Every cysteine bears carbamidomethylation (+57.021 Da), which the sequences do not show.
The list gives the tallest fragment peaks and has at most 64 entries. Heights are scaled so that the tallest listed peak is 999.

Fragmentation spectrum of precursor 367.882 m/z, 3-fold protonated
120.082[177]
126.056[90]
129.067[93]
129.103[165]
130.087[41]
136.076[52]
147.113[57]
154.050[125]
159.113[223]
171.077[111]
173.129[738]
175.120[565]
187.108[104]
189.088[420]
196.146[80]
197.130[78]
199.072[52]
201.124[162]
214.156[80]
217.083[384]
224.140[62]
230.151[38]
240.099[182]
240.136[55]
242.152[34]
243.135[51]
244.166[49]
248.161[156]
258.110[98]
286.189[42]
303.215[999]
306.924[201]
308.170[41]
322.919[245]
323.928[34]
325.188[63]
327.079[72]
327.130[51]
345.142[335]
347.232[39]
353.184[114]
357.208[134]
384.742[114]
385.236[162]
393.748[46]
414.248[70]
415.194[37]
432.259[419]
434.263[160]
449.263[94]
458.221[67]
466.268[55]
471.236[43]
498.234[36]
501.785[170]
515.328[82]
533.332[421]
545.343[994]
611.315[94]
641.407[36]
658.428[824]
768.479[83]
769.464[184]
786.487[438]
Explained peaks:
175.120	y1 +R
303.215	y2 +K
432.259	y3 +E
545.343	y4 +L
658.428	y5 +I
786.487	y6 +Q
393.748	y6^2
501.785	y8^2 +SQ(deam)
187.108	b2 +VS
286.189	y2-NH3
414.248	y3-H2O
641.407	y5-NH3
768.479	y6-H2O
769.464	y6-NH3
384.742	y6-H2O^2
385.236	y6-NH3^2
449.263	y7-H2O^2
159.113	a2
189.088	internal SQ(deam)-CO
199.072	internal SQ(deam)-H2O
214.156	internal QI-CO
217.083	internal SQ(deam)
242.152	internal QI
243.135	internal LE
258.110	internal Q(deam)Q
327.130	internal SQ(deam)Q-H2O
345.142	internal SQ(deam)Q
First choice: VSQ(deam)QILEKR
Assignment confidence: 0.99
Modifications: deamidation on Q3; Theoretical neutral mass: 1100.6190 Da; Intensity explained: 61%; Bonds covered: 8 of 8

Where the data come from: The sample is from Homo sapiens. The digesting enzyme was trypsin. MS/MS fragmentation: HCD.